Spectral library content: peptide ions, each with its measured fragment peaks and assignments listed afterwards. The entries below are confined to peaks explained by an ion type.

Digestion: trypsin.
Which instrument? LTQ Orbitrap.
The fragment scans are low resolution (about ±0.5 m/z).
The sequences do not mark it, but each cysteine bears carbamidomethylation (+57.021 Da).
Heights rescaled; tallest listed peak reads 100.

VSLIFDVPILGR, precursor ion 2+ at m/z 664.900
232.28 7 y2
282.23 9 b3-H2O
300.28 5 b3
345.44 4 y3
385.36 14 a4 or y7^2
413.17 22 b4
414.05 4 b4 13C
458.43 2 y4
542.43 10 b5-H2O
555.43 90 y5
556.55 23 y5 13C
560.23 21 b5
571.88 16 y10^2
615.42 9 y11^2
654.65 21 y6
655.58 9 y6 13C
675.49 6 b6
756.47 21 b7-H2O
757.59 11 b7-H2O 13C
769.55 44 y7
770.61 16 y7 13C
774.39 47 b7
775.38 14 b7 13C
871.66 2 b8
916.67 100 y8
917.78 31 y8 13C
984.56 4 b9
1029.74 13 y9
1030.81 4 y9 13C
1097.75 23 b10
1098.65 14 b10 13C
Reliability: secure, 99%